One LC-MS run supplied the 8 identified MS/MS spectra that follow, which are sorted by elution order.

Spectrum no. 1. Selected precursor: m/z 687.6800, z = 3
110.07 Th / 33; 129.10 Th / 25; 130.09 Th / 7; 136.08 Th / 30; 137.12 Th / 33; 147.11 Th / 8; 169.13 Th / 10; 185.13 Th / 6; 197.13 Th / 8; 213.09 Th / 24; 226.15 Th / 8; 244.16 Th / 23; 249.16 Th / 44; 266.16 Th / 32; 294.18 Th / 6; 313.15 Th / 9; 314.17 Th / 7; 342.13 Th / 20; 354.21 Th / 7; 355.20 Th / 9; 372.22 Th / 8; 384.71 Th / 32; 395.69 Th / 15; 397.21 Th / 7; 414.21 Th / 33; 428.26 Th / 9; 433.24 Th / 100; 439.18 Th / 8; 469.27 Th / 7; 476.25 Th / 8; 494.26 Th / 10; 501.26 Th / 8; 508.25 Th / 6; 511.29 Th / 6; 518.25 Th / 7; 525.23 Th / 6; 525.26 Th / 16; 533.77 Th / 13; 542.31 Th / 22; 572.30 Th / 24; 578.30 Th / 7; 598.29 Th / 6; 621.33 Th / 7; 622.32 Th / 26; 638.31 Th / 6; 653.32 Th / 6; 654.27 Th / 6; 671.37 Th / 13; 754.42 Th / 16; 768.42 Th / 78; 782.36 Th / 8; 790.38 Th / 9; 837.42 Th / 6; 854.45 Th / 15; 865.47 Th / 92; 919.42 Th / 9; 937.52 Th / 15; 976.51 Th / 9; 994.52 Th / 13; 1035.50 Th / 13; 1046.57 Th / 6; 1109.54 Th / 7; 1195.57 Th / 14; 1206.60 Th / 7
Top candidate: YIHKPTNPDEPPVAEQPK with an M+1 precursor (prob. 0.90)
Mods: none | Formula: C93H142N24O29 | Monoisotopic mass: 2059.0375 Da | Bonds covered: 13 of 17 | Protein match: Centrosomal protein of 76 kDa (CEP76, Q8TAP6) | Species: Homo sapiens | Residues whose order the peaks leave open: Y1-H3, P5-N7
Fragment matches: 147.11 y1; 244.16 y2; 372.22 y3; 501.26 y4; 572.30 y5; 671.37 y6; 768.42 y7; 384.71 y7(2+); 865.47 y8; 433.24 y8(2+); 994.52 y9; 1109.54 y10; 1206.60 y11; 414.21 b3; 542.31 b4; 854.45 b7; 476.25 b8(2+); 533.77 b9(2+); 1195.57 b10; 598.29 b10(2+); 129.10 y1-H2O; 130.09 y1-NH3; 226.15 y2-H2O; 354.21 y3-H2O; 355.20 y3-NH3; 976.51 y9-H2O; 837.42 b7-NH3; 249.16 a2; 169.13 internal-PV-CO; 197.13 internal-PV; 213.09 internal-PD; 266.16 internal-HK; 294.18 internal-PPV; 313.15 internal-PTN; 342.13 internal-PDE; 397.21 internal-PVAE; 439.18 internal-PDEP; 494.26 internal-PPVAE; 525.23 internal-PTNPD; 525.26 internal-PVAEQ; 622.32 internal-PPVAEQ; 654.27 internal-PTNPDE; 110.07 imm(H); 136.08 imm(Y)

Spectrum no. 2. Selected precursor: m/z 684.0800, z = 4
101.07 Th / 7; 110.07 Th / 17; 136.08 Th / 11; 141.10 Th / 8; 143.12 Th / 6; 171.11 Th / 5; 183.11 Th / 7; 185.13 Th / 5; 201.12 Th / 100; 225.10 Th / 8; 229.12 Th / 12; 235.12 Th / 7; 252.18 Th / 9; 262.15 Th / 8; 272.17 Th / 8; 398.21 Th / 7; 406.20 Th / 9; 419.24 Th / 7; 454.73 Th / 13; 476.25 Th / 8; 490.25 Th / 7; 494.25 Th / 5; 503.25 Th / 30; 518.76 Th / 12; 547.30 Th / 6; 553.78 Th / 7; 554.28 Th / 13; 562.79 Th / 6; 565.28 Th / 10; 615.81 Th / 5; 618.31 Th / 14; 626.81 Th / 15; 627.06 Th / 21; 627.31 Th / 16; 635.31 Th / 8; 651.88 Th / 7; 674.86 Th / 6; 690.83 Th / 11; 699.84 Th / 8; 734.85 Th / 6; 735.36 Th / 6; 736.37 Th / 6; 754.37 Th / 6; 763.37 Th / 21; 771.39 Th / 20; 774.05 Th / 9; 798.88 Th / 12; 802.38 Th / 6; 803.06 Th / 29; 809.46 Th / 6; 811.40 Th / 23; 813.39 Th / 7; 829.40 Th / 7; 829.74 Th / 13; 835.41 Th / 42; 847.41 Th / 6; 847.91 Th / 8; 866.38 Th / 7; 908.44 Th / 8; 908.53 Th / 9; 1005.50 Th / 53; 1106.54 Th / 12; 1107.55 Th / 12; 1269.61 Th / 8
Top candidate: DLPSGRPGTTGPAGAQYTPHSHQFPR with an M+1 precursor (prob. 0.85); DLPSGR[Deamidated]PGTTGPAGAQYTPHSHQFPR (prob. 0.05)
Mods: none | Formula: C119H178N38O37 | Monoisotopic mass: 2731.3215 Da | Bonds covered: 15 of 25 | Protein match: Regulatory-associated protein of mTOR (RPTOR, Q8N122) | Species: Homo sapiens | Residues whose order the peaks leave open: D1-L2, G5-G11, A15-Q16, S21-H22, P25-R26
Fragment matches (top candidate): 272.17 y2; 419.24 y3; 547.30 y4; 771.39 y6; 908.44 y7; 454.73 y7(2+); 1005.50 y8; 503.25 y8(2+); 1106.54 y9; 553.78 y9(2+); 1269.61 y10; 635.31 y10(2+); 734.85 y12(2+); 763.37 y13(2+); 798.88 y14(2+); 847.41 y15(2+); 565.28 y15(3+); 774.05 y22(3+); 803.06 y23(3+); 835.41 y24(3+); 626.81 y24(4+); 229.12 b2; 494.25 y8-H2O(2+); 690.83 y11-NH3(2+); 201.12 a2; 225.10 internal-HS; 235.12 internal-PH; 398.21 internal-PSGR; 101.07 imm(Q); 110.07 imm(H); 136.08 imm(Y); 554.28 y9(2+)+i; 627.06 y24(4+)+i; 627.31 y24(4+)+2i; 735.36 y12(2+)+i; 847.91 y15(2+)+i; 1107.55 y9+i

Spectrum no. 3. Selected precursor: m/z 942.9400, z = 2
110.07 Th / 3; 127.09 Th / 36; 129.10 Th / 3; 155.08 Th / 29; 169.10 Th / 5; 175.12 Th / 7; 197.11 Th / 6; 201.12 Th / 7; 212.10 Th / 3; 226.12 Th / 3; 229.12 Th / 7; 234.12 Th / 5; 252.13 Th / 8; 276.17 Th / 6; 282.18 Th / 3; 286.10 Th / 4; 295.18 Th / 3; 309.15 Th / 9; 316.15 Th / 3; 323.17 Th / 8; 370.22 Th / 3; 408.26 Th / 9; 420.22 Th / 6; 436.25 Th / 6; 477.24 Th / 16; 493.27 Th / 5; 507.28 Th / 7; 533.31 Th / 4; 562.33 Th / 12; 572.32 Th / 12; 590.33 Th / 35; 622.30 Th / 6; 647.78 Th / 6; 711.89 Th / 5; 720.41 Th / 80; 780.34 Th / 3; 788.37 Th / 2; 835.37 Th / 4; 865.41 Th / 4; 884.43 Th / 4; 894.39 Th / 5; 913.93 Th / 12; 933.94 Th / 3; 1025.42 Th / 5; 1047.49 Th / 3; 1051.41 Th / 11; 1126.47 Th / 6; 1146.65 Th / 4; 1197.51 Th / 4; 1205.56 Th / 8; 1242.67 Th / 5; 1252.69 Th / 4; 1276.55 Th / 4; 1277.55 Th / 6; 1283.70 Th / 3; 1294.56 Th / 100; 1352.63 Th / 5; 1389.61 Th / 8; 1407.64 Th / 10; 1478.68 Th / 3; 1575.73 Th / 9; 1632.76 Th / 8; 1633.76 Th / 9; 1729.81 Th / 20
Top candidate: GPPGPALPATMNNSSSETR with an M+1 precursor (prob. 0.90)
Mods: none | Formula: C77H126N24O29S | Monoisotopic mass: 1882.8843 Da | Bonds covered: 14 of 18 | Protein match: Condensin complex subunit 2 (NCAPH, Q15003) | Species: Homo sapiens | Residues whose order the peaks leave open: N13-E17
Fragment matches: 175.12 y1; 276.17 y2; 780.34 y7; 894.39 y8; 1025.42 y9; 1126.47 y10; 1197.51 y11; 1294.56 y12; 647.78 y12(2+); 1407.64 y13; 1478.68 y14; 1575.73 y15; 788.37 y15(2+); 1632.76 y16; 1729.81 y17; 865.41 y17(2+); 913.93 y18(2+); 155.08 b2; 252.13 b3; 309.15 b4; 477.24 b6; 590.33 b7; 1276.55 y12-H2O; 1277.55 y12-NH3; 234.12 b3-H2O; 572.32 b7-H2O; 127.09 a2; 562.33 a7; 933.94 p-NH3(2+); 169.10 internal-PA; 226.12 internal-GPA; 282.18 internal-PAL; 323.17 internal-PGPA; 420.22 internal-PPGPA; 436.25 internal-PGPAL; 533.31 internal-PPGPAL; 1633.76 y16+i

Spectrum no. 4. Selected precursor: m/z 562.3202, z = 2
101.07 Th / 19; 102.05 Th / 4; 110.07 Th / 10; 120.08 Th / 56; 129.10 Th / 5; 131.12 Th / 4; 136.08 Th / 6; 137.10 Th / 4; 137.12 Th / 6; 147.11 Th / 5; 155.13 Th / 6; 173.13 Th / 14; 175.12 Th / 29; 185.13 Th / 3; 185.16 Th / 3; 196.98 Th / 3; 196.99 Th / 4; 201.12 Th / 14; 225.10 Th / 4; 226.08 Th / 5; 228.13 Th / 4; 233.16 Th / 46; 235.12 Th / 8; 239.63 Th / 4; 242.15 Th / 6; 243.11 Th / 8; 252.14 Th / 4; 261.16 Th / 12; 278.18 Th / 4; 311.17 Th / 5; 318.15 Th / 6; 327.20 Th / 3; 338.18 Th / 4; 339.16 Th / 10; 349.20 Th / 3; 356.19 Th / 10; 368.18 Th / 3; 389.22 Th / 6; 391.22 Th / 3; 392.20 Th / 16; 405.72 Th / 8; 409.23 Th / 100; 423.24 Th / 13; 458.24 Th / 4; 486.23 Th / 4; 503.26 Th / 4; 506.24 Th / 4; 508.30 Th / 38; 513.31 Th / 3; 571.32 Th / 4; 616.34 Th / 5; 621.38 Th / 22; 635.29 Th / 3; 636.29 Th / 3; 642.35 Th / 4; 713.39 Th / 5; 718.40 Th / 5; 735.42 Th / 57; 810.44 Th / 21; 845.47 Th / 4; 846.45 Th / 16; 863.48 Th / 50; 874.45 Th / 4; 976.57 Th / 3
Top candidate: FLQNLVPHR (prob. 0.99)
Mods: none | Formula: C52H82N16O12 | Monoisotopic mass: 1122.6298 Da | Mass error: -3.5 ppm | Bonds covered: 7 of 8 | Protein match: Fanconi anemia group I protein (FANCI, Q9NVI1) | Species: Homo sapiens | Residues whose order the peaks leave open: P7-H8
Fragment matches: 175.12 y1; 409.23 y3; 508.30 y4; 621.38 y5; 735.42 y6; 863.48 y7; 976.57 y8; 261.16 b2; 389.22 b3; 503.26 b4; 616.34 b5; 391.22 y3-H2O; 392.20 y3-NH3; 718.40 y6-NH3; 846.45 y7-NH3; 486.23 b4-NH3; 233.16 a2; 228.13 internal-NL; 235.12 internal-PH; 242.15 internal-LQ; 243.11 internal-QN; 327.20 internal-NLV; 356.19 internal-LQN; 101.07 imm(Q); 110.07 imm(H); 120.08 imm(F)

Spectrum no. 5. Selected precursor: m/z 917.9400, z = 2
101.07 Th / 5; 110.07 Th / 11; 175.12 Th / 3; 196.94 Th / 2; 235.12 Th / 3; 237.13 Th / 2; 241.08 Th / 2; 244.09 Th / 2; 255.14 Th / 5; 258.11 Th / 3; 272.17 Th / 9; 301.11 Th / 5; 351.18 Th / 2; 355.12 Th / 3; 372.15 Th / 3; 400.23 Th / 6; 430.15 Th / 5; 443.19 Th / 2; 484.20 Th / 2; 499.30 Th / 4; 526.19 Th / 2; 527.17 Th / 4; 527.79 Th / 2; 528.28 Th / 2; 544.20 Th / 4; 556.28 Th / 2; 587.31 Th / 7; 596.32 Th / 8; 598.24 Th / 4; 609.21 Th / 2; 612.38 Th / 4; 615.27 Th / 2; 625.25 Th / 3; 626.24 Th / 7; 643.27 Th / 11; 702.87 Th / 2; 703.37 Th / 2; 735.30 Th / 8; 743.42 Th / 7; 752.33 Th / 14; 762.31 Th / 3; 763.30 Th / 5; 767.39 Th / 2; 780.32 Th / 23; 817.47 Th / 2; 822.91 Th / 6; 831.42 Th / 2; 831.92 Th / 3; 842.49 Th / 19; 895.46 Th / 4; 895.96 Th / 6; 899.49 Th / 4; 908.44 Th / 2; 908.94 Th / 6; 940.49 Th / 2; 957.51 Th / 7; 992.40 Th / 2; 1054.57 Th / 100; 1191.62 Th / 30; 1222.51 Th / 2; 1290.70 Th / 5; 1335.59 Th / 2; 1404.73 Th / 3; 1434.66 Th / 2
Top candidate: GDQENVHPDVMLVQPR with an M+1 precursor (prob. 0.90)
Mods: none | Formula: C77H124N24O26S | Monoisotopic mass: 1832.8839 Da | Bonds covered: 14 of 15 | Protein match: Importin subunit beta-1 (KPNB1, Q14974) | Species: Homo sapiens | Residues whose order the peaks leave open: G1-D2
Fragment matches: 175.12 y1; 272.17 y2; 400.23 y3; 499.30 y4; 612.38 y5; 743.42 y6; 842.49 y7; 957.51 y8; 1054.57 y9; 527.79 y9(2+); 1191.62 y10; 596.32 y10(2+); 1290.70 y11; 1404.73 y12; 702.87 y12(2+); 767.39 y13(2+); 831.42 y14(2+); 301.11 b3; 430.15 b4; 544.20 b5; 643.27 b6; 780.32 b7; 992.40 b9; 1222.51 b11; 1335.59 b12; 1434.66 b13; 255.14 y2-NH3; 940.49 y8-NH3; 587.31 y10-H2O(2+); 822.91 y14-NH3(2+); 526.19 b5-H2O; 527.17 b5-NH3; 625.25 b6-H2O; 626.24 b6-NH3; 762.31 b7-H2O; 763.30 b7-NH3; 615.27 a6; 752.33 a7; 908.44 p-H2O(2+); 908.94 p-NH3(2+); 235.12 internal-HP; 237.13 internal-VH; 244.09 internal-DQ; 258.11 internal-QE; 351.18 internal-NVH; 372.15 internal-QEN; 443.19 internal-PDVM; 556.28 internal-PDVML; 101.07 imm(Q); 110.07 imm(H); 528.28 y9(2+)+i; 703.37 y12(2+)+i; 831.92 y14(2+)+i

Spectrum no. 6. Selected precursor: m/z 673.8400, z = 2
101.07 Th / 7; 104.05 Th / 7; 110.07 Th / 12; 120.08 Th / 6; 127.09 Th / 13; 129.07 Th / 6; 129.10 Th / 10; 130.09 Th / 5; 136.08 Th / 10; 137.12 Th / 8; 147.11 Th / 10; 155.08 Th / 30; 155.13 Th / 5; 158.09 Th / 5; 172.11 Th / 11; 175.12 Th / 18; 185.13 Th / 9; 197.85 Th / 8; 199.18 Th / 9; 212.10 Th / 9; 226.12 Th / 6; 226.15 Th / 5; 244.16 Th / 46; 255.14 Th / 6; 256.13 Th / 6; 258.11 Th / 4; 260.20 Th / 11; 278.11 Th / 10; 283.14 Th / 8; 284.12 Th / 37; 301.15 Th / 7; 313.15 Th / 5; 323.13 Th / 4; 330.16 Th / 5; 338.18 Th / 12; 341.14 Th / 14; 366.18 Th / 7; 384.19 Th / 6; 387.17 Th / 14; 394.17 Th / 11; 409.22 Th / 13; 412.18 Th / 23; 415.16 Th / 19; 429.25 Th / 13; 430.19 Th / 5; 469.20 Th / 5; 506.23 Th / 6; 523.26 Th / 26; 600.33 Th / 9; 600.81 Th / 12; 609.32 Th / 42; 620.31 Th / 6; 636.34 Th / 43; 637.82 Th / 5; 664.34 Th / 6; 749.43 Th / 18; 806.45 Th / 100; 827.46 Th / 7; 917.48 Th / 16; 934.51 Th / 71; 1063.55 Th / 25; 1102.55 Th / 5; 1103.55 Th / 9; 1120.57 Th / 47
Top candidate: AGPGEQGLLNAYR with an M+1 precursor (prob. 0.90)
Mods: none | Formula: C58H92N18O19 | Monoisotopic mass: 1344.6786 Da | Bonds covered: 12 of 12 | Protein match: FERM domain-containing protein 8 (FRMD8, Q9BZ67) | Species: Homo sapiens | Residues whose order the peaks leave open: none
Fragment matches: 175.12 y1; 338.18 y2; 409.22 y3; 523.26 y4; 636.34 y5; 749.43 y6; 806.45 y7; 934.51 y8; 1063.55 y9; 1120.57 y10; 609.32 y11(2+); 637.82 y12(2+); 129.07 b2; 226.12 b3; 283.14 b4; 412.18 b5; 158.09 y1-NH3; 506.23 y4-NH3; 917.48 y8-NH3; 1102.55 y10-H2O; 1103.55 y10-NH3; 600.81 y11-NH3(2+); 394.17 b5-H2O; 101.07 a2; 255.14 a4; 384.19 a5; 664.34 p-H2O(2+); 127.09 internal-GP-CO; 155.08 internal-GP; 212.10 internal-GPG; 258.11 internal-EQ; 284.12 internal-PGE; 341.14 internal-GPGE; 469.20 internal-PGEQG; 136.08 imm(Y)

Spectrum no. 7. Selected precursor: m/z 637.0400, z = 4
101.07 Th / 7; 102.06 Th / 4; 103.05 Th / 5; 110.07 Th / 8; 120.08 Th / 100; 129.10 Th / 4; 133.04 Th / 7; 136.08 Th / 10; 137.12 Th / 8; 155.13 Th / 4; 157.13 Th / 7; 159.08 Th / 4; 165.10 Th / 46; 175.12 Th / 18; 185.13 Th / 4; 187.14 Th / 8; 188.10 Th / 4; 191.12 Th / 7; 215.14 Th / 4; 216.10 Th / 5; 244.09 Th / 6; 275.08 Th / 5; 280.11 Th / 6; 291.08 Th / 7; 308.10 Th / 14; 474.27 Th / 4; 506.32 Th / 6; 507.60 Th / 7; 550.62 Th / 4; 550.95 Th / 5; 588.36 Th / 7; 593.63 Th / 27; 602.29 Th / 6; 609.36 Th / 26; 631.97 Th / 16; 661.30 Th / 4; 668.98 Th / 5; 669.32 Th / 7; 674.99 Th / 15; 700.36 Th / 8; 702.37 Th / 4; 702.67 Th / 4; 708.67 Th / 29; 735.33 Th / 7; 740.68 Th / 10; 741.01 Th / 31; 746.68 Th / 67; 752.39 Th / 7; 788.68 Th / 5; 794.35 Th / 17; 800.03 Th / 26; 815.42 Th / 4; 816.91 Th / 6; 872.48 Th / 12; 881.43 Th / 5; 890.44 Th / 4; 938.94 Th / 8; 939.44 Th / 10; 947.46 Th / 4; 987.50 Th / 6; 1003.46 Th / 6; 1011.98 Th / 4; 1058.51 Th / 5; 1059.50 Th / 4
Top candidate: FC[Carbamidomethyl]NTEDEETMYLRRPEGIER (prob. 0.99)
Mods: carbamidomethylation on C2 | Formula: C106H165N31O38S2 | Monoisotopic mass: 2544.1373 Da | Mass error: -2.5 ppm | Bonds covered: 11 of 19 | Protein match: STING ER exit protein (STEEP1, Q9H5V9) | Species: Homo sapiens | Residues whose order the peaks leave open: T9-R14, P15-E16, G17-E19
Fragment matches: 175.12 y1; 474.27 y4; 700.36 y6; 507.60 y12(3+); 550.62 y13(3+); 593.63 y14(3+); 947.46 y15(2+); 631.97 y15(3+); 1011.98 y16(2+); 674.99 y16(3+); 708.67 y17(3+); 746.68 y18(3+); 800.03 y19(3+); 308.10 b2; 752.39 y12-NH3(2+); 816.91 y13-NH3(2+); 881.43 y14-NH3(2+); 938.94 y15-NH3(2+); 1003.46 y16-NH3(2+); 280.11 a2; 188.10 internal-NT-CO; 216.10 internal-NT; 275.08 internal-C[Carbamidomethyl]N; 102.06 imm(E); 120.08 imm(F); 133.04 imm(C(cam)); 136.08 imm(Y); 550.95 y13(3+)+i; 939.44 y15-NH3(2+)+i

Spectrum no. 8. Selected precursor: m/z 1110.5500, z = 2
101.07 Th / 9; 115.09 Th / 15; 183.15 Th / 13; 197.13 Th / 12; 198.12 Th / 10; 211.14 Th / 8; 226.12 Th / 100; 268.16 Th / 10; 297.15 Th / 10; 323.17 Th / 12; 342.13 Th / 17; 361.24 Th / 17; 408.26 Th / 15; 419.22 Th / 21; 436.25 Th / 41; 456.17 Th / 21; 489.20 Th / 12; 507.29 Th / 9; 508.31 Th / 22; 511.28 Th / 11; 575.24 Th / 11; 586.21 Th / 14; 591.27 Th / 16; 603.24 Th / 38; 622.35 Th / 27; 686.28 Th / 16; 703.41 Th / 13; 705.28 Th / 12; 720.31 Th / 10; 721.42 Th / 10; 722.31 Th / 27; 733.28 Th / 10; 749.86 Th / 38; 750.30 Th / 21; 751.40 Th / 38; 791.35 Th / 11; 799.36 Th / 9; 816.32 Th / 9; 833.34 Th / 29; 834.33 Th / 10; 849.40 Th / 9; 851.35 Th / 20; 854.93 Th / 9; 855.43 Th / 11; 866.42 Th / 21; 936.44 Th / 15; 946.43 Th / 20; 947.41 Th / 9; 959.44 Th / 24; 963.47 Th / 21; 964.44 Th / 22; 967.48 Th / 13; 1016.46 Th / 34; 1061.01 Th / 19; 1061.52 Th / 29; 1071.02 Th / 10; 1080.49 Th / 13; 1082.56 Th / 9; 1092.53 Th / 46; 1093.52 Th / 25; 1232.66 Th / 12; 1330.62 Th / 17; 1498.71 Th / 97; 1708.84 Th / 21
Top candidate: LTAPQPIPAGGSLGPAAEGDGAGSK with an M+1 precursor (prob. 0.90)
Mods: none | Formula: C95H155N27O34 | Monoisotopic mass: 2218.1230 Da | Bonds covered: 10 of 24 | Protein match: snRNA-activating protein complex subunit 2 (SNAPC2, Q13487) | Species: Homo sapiens | Residues whose order the peaks leave open: L1-A3, P4-Q5, P6-I7, P8-A9, G10-L13, P15-A16, G19-D20, G21-K25
Fragment matches: 419.22 y5; 591.27 y7; 720.31 y8; 791.35 y9; 959.44 y11; 1016.46 y12; 1330.62 y16; 1498.71 y18; 749.86 y18(2+); 1708.84 y20; 854.93 y20(2+); 967.48 y22(2+); 511.28 b5; 721.42 b7; 197.13 b2-H2O; 268.16 b3-H2O; 703.41 b7-H2O; 226.12 internal-PAG; 297.15 internal-APQ; 323.17 internal-PQP; 436.25 internal-PQPI; 101.07 imm(Q); 855.43 y20(2+)+i

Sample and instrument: The sample was prepared from Homo sapiens. Conditions of this sample: strain: HEK293; material: cells; extract: total proteome; method: SILAC labelling; fraction: 13. Protease used: trypsin. Fragmentation = HCD.